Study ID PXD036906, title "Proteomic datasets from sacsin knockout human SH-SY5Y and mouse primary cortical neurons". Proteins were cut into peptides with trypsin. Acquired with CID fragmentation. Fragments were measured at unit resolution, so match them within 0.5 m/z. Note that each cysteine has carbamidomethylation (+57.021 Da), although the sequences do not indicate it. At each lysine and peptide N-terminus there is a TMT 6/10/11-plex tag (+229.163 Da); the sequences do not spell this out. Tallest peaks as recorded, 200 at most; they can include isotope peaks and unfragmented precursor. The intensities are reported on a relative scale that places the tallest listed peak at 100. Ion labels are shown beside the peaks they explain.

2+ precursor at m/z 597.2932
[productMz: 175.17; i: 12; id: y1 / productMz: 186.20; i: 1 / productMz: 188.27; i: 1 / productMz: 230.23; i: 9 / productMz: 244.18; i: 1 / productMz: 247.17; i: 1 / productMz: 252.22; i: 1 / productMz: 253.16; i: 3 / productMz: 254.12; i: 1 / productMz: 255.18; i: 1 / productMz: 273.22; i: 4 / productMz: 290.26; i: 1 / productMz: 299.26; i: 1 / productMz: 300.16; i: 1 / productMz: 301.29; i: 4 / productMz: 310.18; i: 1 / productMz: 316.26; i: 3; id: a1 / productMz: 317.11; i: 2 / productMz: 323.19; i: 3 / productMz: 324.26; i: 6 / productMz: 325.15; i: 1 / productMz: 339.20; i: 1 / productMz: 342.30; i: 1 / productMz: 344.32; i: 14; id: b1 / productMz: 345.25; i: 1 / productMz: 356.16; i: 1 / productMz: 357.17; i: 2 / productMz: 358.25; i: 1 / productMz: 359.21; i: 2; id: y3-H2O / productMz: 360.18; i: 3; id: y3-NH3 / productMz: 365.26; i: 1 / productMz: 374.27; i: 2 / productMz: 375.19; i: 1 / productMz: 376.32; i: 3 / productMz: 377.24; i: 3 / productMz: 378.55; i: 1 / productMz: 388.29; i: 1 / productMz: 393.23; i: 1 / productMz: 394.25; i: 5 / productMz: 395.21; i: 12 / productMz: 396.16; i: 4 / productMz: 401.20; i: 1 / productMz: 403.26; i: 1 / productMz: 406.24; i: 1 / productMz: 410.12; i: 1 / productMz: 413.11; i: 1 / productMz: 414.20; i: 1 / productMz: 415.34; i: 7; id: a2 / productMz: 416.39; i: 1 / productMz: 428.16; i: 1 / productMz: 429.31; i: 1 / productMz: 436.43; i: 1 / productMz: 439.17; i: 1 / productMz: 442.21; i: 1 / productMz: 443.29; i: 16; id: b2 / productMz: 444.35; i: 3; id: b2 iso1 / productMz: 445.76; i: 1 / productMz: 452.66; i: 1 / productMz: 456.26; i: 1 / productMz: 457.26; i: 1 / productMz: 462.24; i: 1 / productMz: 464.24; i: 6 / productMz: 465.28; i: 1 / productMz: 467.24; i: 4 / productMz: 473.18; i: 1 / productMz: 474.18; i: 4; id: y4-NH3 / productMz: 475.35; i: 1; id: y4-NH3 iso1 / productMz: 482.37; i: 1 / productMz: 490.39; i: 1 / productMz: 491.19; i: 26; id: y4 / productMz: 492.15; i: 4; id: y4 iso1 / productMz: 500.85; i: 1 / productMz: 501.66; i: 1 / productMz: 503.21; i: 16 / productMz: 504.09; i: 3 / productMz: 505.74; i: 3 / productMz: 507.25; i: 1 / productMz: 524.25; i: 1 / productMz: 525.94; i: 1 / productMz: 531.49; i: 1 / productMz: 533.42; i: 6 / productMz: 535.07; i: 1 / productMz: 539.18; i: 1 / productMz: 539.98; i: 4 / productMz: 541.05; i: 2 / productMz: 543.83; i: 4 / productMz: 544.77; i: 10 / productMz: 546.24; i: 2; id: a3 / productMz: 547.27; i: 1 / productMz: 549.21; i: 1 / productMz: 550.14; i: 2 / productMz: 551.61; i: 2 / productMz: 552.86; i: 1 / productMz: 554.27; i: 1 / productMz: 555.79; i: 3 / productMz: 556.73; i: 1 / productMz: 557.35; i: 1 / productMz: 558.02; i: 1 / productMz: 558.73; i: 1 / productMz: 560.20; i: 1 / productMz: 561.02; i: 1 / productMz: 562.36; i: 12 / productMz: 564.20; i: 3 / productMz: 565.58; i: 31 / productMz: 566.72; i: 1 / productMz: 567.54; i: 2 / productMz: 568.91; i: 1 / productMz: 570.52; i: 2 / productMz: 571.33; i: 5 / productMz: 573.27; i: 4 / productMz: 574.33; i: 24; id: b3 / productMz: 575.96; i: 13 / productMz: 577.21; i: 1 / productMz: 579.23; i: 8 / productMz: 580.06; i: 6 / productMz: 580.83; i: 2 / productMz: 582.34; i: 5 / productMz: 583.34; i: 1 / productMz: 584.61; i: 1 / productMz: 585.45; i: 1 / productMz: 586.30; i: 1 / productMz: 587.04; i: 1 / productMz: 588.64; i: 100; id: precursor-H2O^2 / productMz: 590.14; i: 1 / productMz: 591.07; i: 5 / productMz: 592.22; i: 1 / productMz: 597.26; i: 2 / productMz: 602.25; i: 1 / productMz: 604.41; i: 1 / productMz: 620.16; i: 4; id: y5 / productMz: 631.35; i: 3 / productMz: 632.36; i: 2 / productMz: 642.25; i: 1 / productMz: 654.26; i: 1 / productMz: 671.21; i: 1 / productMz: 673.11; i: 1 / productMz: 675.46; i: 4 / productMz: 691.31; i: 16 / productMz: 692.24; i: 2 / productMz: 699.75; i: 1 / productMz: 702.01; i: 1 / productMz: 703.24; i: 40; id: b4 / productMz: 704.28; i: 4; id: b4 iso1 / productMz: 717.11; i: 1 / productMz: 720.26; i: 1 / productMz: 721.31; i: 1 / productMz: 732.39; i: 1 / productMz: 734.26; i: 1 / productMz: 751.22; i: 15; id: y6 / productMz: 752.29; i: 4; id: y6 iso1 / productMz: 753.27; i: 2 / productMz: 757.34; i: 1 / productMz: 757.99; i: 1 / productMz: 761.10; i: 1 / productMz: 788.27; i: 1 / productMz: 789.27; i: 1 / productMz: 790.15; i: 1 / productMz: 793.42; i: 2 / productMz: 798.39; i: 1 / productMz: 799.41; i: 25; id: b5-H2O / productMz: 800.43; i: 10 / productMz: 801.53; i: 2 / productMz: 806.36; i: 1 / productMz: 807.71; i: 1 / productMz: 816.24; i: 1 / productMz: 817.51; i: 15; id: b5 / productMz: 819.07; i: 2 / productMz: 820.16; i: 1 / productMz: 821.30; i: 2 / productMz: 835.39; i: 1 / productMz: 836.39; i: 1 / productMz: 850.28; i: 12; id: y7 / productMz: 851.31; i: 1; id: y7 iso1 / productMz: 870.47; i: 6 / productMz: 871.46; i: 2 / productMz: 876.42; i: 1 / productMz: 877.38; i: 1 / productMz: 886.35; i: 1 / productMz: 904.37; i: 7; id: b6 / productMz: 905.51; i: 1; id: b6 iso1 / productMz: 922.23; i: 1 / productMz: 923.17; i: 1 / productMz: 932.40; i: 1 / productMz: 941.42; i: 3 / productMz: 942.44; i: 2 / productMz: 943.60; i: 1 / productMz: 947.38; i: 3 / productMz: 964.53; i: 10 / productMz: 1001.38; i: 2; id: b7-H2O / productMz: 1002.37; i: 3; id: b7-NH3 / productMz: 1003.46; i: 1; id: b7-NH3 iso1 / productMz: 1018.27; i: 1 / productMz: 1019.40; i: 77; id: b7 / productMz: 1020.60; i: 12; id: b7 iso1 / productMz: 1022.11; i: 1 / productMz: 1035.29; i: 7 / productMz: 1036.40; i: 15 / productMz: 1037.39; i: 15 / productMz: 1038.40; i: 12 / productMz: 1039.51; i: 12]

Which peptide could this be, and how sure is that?
NVMENSDR
Probability: 99%